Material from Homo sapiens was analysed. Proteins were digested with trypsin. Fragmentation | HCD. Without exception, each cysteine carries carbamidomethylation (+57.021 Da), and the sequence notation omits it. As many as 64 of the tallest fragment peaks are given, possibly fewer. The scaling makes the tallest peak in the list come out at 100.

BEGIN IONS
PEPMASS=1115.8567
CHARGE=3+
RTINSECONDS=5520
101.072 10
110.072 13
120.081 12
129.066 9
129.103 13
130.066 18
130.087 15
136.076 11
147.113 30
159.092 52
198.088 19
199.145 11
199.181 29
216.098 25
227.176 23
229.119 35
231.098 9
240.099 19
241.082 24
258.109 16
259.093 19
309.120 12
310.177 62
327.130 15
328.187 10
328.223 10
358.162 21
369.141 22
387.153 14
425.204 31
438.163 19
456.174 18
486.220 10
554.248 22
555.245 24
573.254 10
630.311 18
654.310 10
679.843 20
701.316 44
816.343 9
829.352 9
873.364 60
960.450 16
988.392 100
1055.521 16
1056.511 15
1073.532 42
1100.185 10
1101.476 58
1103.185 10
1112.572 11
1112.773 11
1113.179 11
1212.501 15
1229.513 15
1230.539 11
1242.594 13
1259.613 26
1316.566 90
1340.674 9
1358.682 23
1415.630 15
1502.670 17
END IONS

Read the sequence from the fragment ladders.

With a charge of 3+, the precursor at m/z 1115.8567 amounts to 3344.548 Da as a neutral molecule.

For the y series, read from the C-terminus and start from water plus a proton (19.018):
y1 147.113: +128.095 = K
y2 310.177: +163.064 = Y
y3 425.204: +115.027 = D
y4 554.248: +129.044 = E
y5 701.316: +147.068 = F
y6 816.343: +115.027 = D
y7 873.364: +57.021 = G
y8 988.392: +115.028 = D
y9 1101.476: +113.084 = L/I
y11 1316.566: +215.090 = possibly N + T, or Q + S (order not shown)
y12 1415.630: +99.064 = V
y13 1502.670: +87.040 = S
MH+ minus the last y ion: 1842.89 = residues left unassigned

b series | from N-terminus | start H+ (1.007):
b2 227.176: +226.169 = perhaps L/I + L/I
b3 328.223: +101.047 = T
b ion 960.450: +632.227 = residues left unassigned
b ion 1073.532: +113.082 = L/I
b ion 1259.613: +186.081 = W
b ion 1358.682: +99.069 = V

Between the cleavages of b 1358.682 and y 1502.670, by the precursor mass: 485.21 = residues left unassigned

From these steps alone: [226.169 Da]T[632.227 Da]LWV[485.21 Da]SV[215.090 Da]LDGDFEDYK. L stands for leucine or isoleucine, which have the same mass.

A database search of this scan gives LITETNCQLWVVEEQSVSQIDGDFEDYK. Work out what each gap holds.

226.169 Da is LI, whose residues add up to 226.168.
632.227 Da is ETNC[+57.0215]Q, whose residues add up to 632.222.
485.21 Da is VEEQ, whose residues add up to 485.212.
215.090 Da is SQ, whose residues add up to 215.091.
Total: 3344.539 Da calculated, 3344.548 Da from the precursor.

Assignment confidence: 0.99
Fragment annotation: 988.392 y8 | 1316.566 y11 | 310.177 y2 | 873.364 y7 | 1101.476 y9 | 159.092 Imm-W | 701.316 y5 | 1073.532 b9 | 229.119 int(VE) | 425.204 y3 | 147.113 y1 | 199.181 a2 | 1259.613 b10 | 216.098 int(TN) | 241.082 int(EE-H2O) | 1358.682 b11 | 227.176 b2 | 369.141 int(EEQ-H2O) | 554.248 y4 | 358.162 int(VEE) | 259.093 int(EE) | 198.088 int(TN-H2O) | 240.099 int(EQ-H2O) | 1502.670 y13 | 960.450 b8 | 1055.521 b9-H2O | 258.109 int(EQ) | 1415.630 y12 | 130.087 y1-NH3 | 1212.501 y10-NH3 | 1056.511 b9-NH3 | 387.153 int(EEQ) | 129.103 y1-H2O | 1242.594 b10-NH3 | 120.081 Imm-F | 199.145 int(VV) | 136.076 Imm-Y | 328.187 int(VVE) | 328.223 b3 | 101.072 Imm-Q | 486.220 int(VEEQ) | 816.343 y6 | 231.098 int(TE) | 1340.674 b11-H2O